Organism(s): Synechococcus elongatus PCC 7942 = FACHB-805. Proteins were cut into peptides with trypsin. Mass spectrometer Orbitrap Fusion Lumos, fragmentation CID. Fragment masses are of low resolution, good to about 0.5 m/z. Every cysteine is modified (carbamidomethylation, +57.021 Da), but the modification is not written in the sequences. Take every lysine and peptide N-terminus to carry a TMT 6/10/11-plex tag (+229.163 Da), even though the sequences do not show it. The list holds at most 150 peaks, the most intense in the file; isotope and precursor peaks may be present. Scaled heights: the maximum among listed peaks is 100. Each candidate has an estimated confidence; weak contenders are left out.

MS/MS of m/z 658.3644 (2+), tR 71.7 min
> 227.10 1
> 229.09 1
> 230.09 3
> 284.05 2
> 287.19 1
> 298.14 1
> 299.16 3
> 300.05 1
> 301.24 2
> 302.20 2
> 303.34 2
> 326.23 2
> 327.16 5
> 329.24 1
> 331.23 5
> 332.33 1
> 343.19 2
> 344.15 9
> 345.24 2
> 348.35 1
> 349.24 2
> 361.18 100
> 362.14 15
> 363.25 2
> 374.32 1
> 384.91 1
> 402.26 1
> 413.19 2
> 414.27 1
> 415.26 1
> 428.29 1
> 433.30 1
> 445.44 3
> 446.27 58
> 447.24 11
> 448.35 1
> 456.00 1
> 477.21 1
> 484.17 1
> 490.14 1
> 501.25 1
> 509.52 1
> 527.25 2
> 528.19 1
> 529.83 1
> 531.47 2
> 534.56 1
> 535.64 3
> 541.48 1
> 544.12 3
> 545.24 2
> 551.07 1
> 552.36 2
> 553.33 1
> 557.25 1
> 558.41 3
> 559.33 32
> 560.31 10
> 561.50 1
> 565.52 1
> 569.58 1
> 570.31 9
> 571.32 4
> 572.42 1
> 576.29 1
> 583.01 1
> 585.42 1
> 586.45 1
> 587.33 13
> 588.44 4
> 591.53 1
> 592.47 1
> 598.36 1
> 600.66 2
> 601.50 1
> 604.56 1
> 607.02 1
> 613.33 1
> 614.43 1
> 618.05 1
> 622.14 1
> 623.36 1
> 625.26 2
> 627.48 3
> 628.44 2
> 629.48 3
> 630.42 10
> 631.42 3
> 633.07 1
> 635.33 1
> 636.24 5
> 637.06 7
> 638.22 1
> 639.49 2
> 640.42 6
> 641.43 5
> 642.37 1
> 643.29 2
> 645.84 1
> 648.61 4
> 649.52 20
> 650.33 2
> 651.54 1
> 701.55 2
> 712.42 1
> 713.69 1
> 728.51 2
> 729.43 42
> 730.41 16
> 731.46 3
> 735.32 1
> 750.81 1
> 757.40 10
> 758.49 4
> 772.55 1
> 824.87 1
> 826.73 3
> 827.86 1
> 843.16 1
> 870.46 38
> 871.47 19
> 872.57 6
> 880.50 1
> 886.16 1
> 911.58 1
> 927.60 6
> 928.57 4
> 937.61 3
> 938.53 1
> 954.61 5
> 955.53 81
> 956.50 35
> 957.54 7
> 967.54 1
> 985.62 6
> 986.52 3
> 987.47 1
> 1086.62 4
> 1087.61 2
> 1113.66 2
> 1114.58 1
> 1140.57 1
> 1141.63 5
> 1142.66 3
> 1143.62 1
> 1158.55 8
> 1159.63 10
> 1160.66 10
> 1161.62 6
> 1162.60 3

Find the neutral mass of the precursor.
The neutral mass is 1314.714 Da, from (m/z − 1.00728) × 2.

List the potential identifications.
TDLVAPEWR
Reliability: 99%
Lower-ranked matches: n/a

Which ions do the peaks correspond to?
361.18 y(2) +WR | 587.33 y(4) +PE | 757.40 y(6) +VA | 870.46 y(7) +L | 985.62 y(8) +D | 331.23 b(1) +T | 446.27 b(2) +D | 559.33 b(3) +L | 729.43 b(5) +VA | 955.53 b(7) +PE | 1141.63 b(8) +W | 344.15 y(2)-NH3 | 570.31 y(4)-NH3 | 640.42 b(4)-H2O | 937.61 b(7)-H2O | 630.42 a(4) | 649.52 parent-H2O++ | 362.14 y(2) isotope | 447.24 b(2) isotope | 560.31 b(3) isotope | 571.32 y(4)-NH3 isotope | 588.44 y(4) isotope | 730.41 b(5) isotope | 758.49 y(6) isotope | 871.47 y(7) isotope | 938.53 b(7)-H2O isotope | 956.50 b(7) isotope | 986.52 y(8) isotope | 1142.66 b(8) isotope

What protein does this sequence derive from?
DUF1823 domain-containing protein (Synpcc7942_0286, Q31RK1), residues 44 to 52.

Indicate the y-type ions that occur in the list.
y2, y4, y6, y7 and y8.

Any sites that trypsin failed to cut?
It has none.